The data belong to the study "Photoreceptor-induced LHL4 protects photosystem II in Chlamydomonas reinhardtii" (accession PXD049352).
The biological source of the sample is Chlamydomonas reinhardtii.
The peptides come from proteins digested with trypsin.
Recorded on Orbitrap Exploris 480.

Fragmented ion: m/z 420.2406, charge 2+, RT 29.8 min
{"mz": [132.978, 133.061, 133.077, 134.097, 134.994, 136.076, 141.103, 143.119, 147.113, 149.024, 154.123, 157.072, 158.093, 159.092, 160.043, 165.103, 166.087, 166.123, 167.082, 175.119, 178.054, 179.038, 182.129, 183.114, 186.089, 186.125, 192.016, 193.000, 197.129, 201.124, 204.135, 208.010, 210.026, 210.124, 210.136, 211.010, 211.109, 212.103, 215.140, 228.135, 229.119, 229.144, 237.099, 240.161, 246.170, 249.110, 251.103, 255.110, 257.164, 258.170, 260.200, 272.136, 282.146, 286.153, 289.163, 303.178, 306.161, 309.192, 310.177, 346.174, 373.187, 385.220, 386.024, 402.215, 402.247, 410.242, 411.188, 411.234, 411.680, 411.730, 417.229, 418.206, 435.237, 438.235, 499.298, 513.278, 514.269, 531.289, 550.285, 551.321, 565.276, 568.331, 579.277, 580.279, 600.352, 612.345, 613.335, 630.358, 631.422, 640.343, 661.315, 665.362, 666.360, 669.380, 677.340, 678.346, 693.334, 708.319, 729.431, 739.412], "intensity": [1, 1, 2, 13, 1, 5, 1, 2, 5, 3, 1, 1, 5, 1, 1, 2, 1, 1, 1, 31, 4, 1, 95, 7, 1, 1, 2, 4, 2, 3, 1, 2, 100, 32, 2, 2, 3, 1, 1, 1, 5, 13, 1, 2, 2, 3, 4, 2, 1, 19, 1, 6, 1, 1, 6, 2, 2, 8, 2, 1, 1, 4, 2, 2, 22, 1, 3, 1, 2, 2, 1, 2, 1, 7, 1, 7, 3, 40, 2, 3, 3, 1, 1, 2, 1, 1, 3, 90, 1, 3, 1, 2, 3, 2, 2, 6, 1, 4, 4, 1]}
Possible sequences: no reliable match